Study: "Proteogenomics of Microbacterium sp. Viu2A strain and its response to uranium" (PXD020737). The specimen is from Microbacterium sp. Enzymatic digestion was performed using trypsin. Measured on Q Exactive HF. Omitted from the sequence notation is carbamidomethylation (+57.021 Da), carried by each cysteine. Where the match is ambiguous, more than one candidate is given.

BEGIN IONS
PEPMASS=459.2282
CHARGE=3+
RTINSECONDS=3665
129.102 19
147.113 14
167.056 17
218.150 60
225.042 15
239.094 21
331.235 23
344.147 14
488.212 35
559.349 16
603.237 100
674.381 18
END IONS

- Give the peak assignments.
  147.113 y1, 218.150 y2, 331.235 y3, 559.349 y5, 674.381 y6, 488.212 b4, 603.237 b5, 129.102 y1-H2O, 344.147 internal EDV

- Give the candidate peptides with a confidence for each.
  DSREDVDDILAK
Chance of being right: 0.99

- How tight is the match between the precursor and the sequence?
  Theoretical m/z 459.2282; mass error +0.1 ppm.

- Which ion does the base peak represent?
  m/z 603.237 is b5: the first 5 residues (DSRED), charge 1+.

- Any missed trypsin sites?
  1, after R3.